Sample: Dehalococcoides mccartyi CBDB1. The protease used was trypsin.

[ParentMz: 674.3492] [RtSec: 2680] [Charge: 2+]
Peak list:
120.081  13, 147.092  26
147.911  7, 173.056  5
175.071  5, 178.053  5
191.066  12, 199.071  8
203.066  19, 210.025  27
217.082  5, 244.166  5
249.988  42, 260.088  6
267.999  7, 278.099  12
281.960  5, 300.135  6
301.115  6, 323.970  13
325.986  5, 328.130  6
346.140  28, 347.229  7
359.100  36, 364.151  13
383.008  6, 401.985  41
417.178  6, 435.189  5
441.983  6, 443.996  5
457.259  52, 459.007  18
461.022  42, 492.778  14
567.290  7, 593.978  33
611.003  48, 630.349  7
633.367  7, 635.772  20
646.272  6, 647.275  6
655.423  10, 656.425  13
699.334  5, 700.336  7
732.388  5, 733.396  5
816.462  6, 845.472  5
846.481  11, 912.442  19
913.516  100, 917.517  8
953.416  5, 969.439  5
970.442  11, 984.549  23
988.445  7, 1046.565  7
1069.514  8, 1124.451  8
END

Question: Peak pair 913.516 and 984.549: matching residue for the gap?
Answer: A difference of 71.033 is observed; it matches alanine (A), residue mass 71.037.

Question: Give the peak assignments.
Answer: 120.08 imm. F, 199.07 b(2)-H2O, 217.08 b(2), 346.14 b(3)-H2O, 347.23 y(3), 364.15 b(3), 417.18 b(4)-H2O, 435.19 b(4), 457.26 y(8)^2+, 492.78 y(9)^2+, 567.29 internal PNQNI, 816.46 y(7), 913.52 y(8), 984.55 y(9)

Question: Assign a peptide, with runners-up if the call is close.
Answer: ESFAPNQNITVK - very high, 99%

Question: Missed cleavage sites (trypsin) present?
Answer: No missed cleavages.

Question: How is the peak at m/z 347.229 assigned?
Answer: The peak at m/z 347.229 comes from y(3), that is, the last 3 residues (TVK), charge 1+.

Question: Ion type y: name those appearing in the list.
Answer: y3, y7, y8 and y9.